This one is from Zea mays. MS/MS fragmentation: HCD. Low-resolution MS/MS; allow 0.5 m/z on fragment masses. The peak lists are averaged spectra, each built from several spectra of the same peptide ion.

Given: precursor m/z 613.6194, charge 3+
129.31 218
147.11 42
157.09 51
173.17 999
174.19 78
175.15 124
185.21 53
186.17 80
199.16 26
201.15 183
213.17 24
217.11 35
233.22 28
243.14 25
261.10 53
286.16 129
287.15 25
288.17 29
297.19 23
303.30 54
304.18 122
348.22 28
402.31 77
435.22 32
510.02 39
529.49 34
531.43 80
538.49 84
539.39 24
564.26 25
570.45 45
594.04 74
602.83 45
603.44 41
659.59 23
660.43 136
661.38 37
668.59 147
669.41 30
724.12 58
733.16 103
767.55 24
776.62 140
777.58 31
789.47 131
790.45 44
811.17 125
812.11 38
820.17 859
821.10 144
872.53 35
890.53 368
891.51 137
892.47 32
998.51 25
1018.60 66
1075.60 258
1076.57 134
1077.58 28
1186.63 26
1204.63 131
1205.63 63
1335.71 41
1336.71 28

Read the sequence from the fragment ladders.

Precursor at m/z 613.6194 and 3+, hence neutral mass 1837.836 Da.

y series, C-terminal residue first, counted from water plus a proton (19.018):
y1 175.15: +156.13 = R
y2 303.30: +128.15 = K/Q
y3 402.31: +99.01 = V
y4 531.43: +129.12 = E
y5 660.43: +129.00 = E
y6 789.47: +129.04 = E
y7 890.53: +101.06 = T
y8 1018.60: +128.07 = K/Q
y9 1075.60: +57.00 = G
y10 1204.63: +129.03 = E
y11 1335.71: +131.08 = M
Final y -> MH+: 503.13 = an unresolved gap

b ladder, starting at 1.007 for a proton, read from the N-terminus:
b2 201.15: +200.14 = a gap (could be A + E, or C + P, or L/I + S, or T + V, in either order)
b3 288.17: +87.02 = S

The complement of y 1335.71 lies 215.97 from b 288.17: a gap (could be C + L/I, or D + T, or E + S, in either order)

Together the steps give <gap 200.14>S<gap 215.97>MEG(K/Q)TEEEV(K/Q)R, with each open stretch written as its mass.

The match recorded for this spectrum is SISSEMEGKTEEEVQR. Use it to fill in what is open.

200.14: SI, 200.116 by calculation
215.97: SE, 216.075 by calculation
Total: 1837.836 Da calculated, 1837.836 Da from the precursor.

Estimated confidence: secure
Fragment matches: 157.09 (y1-H2O) | 173.17 (a2) | 175.15 (y1) | 201.15 (b2) | 286.16 (y2-NH3) | 288.17 (b3) | 303.30 (y2) | 402.31 (y3) | 510.02 (y8++) | 531.43 (y4) | 538.49 (y9++) | 602.83 (y10++) | 660.43 (y5) | 661.38 (y5 isotope) | 668.59 (y11++) | 733.16 (y12++) | 767.55 (y13-H2O++) | 776.62 (y13++) | 789.47 (y6) | 790.45 (y6 isotope) | 811.17 (y14-H2O++) | 820.17 (y14++) | 872.53 (y7-H2O) | 890.53 (y7) | 891.51 (y7 isotope) | 1018.60 (y8) | 1075.60 (y9) | 1076.57 (y9 isotope) | 1186.63 (y10-H2O) | 1204.63 (y10) | 1205.63 (y10 isotope) | 1335.71 (y11) | 1336.71 (y11 isotope)